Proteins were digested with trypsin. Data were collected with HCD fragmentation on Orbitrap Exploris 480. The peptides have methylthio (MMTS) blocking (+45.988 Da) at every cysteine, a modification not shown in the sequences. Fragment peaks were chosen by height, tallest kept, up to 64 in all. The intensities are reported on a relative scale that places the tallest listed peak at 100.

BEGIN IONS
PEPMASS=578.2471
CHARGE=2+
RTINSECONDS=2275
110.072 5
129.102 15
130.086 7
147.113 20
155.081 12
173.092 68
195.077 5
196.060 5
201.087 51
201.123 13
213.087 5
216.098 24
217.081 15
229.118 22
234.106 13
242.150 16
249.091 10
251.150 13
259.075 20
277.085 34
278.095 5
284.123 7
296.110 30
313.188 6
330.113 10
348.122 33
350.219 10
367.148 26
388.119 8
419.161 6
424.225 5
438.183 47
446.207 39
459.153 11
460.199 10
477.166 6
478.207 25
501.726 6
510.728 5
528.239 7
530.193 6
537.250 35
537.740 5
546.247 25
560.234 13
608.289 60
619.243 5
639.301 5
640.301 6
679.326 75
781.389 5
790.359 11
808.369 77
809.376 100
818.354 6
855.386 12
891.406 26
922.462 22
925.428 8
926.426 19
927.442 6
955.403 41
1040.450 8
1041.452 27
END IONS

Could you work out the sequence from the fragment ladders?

With m/z 578.2471 and charge 2+, the precursor has a neutral mass of 1154.480 Da.

y ladder, starting at 19.018 for water plus a proton, read from the C-terminus:
y1 147.113: +128.095 = K
y2 296.110: +148.997 = C(+45.99)
y3 367.148: +71.038 = A
y4 438.183: +71.035 = A
y5 537.250: +99.067 = V
y6 608.289: +71.039 = A
y7 679.326: +71.037 = A
y8 808.369: +129.043 = E
y9 955.403: +147.034 = M(+15.99)
Step from the last y ion to MH+: 200.08 = a gap consistent with A + E

The b-ion series, read from the N-terminus, with a start of 1.007 (one proton):
b2 201.087: +200.080 = a gap consistent with A + E
b3 348.122: +147.035 = M(+15.99)
b4 477.166: +129.044 = E
b6 619.243: +142.077 = tentatively A + A

These steps get as far as [200.080]M(+15.99)EAAVAACK, leaving the gaps open.

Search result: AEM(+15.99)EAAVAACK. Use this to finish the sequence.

- AE: calculated 200.080, observed 200.080
The whole peptide comes to 1154.477 Da, against 1154.480 measured.

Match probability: 99%
Labelled peaks: y1-H2O 129.10, y1-NH3 130.09, y1 147.11, a2 173.09, b2 201.09, AAV internal 242.15, EM(+15.99)-CO internal 249.09, EM(+15.99)-H2O internal 259.08, EM(+15.99) internal 277.09, b3-CH4SO 284.12, y2 296.11, AAVA internal 313.19, b3-H2O 330.11, b3 348.12, y3 367.15, M(+15.99)EAA internal 419.16, y4 438.18, y9-CH4SO++ 446.21, b4-H2O 459.15, b4 477.17, y9++ 478.21, b5-H2O 530.19, y5 537.25, precursor-CH4SO++ 546.25, y6 608.29, b6 619.24, y7 679.33, y8-H2O 790.36, y8 808.37, y9-CH4SO 891.41, y9 955.40